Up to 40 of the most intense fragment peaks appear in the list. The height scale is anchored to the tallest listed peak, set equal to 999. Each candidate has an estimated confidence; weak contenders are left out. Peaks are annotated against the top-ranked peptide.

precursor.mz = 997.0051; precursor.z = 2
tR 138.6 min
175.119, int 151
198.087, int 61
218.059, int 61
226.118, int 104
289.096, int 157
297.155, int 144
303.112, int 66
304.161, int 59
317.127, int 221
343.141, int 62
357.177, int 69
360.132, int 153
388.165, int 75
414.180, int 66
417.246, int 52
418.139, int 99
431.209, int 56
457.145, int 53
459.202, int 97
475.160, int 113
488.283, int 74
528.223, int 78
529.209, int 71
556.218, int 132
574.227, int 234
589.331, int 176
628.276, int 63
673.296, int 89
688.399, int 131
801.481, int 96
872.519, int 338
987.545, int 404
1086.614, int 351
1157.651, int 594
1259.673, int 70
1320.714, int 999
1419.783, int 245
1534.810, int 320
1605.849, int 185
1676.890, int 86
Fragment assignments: y1 175.119 | y2 304.161 | y3 417.246 | y4 488.283 | y5 589.331 | y6 688.399 | y7 801.481 | y8 872.519 | y9 987.545 | y10 1086.614 | y11 1157.651 | y12 1320.714 | y13 1419.783 | y14 1534.810 | y15 1605.849 | y16 1676.890 | b3 317.127 | b4 388.165 | b5 459.202 | b6 574.227 | b7 673.296 | b6-H2O 556.218 | a5 431.209 | internal GC(cam) 218.059 | internal GC(cam)A 289.096 | internal C(cam)AA 303.112 | internal AADV 357.177 | internal GC(cam)AA 360.132 | internal C(cam)AAD 418.139
Possible sequences:
* VGC(cam)AADVYAVDALVTAIER 0.99
Mods: carbamidomethylation on C3; Formula: C86H141N23O29S; Calculated mass: 1991.9986 Da; Mass error: -1.5 ppm; From protein: L-malyl-CoA/beta-methylmalyl-CoA lyase (mclA, Q5LMF5); Observed mass: 1991.996 Da; Residues the ladder does not order: V1-C3

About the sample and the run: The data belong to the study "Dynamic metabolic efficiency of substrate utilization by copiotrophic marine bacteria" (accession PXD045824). Organisms in this study: Alteromonas macleodii and Ruegeria pomeroyi DSS-3. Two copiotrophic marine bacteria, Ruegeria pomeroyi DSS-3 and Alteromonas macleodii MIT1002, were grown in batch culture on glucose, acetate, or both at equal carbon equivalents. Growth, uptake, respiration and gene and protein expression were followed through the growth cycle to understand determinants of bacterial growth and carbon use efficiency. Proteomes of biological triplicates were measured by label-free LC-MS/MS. The sample: strain: DSS-3; material: cells; medium: acetate. The enzyme used for digestion was trypsin. MS/MS acquired on Orbitrap Fusion.